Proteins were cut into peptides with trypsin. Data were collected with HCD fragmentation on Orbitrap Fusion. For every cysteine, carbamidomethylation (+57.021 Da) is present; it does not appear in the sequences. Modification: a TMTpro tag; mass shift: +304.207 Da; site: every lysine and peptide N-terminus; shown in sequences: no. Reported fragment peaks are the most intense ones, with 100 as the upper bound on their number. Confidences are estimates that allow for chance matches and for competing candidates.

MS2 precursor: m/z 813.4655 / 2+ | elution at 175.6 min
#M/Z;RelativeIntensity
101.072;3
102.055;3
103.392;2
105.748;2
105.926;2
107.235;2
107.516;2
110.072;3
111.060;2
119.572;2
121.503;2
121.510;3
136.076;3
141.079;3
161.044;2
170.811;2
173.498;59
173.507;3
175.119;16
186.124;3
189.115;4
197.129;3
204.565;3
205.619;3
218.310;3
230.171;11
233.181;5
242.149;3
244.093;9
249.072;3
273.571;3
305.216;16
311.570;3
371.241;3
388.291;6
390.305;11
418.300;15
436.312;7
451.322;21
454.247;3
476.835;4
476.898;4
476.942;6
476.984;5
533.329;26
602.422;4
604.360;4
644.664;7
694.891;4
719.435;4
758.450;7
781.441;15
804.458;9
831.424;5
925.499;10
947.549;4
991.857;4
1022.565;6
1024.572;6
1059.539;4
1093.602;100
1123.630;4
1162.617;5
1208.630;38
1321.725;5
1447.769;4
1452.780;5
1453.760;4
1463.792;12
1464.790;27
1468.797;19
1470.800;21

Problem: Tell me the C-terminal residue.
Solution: R = arginine.

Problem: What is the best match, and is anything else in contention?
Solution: LN[Deamidated]AYTGVVSLQR
Match confidence: 99%

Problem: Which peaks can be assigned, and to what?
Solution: imm Q = 101.072; imm Y = 136.076; y1 = 175.119; int(LQ) = 242.149; tag ion = 305.216; a1 = 390.305; b1 = 418.300; b2 = 533.329; b3 = 604.360; y7 = 758.450; precursor-H2O 2+ = 804.458; b6 = 925.499; y9 = 1022.565; b7 = 1024.572; y10 = 1093.602; b8 = 1123.630; y11 = 1208.630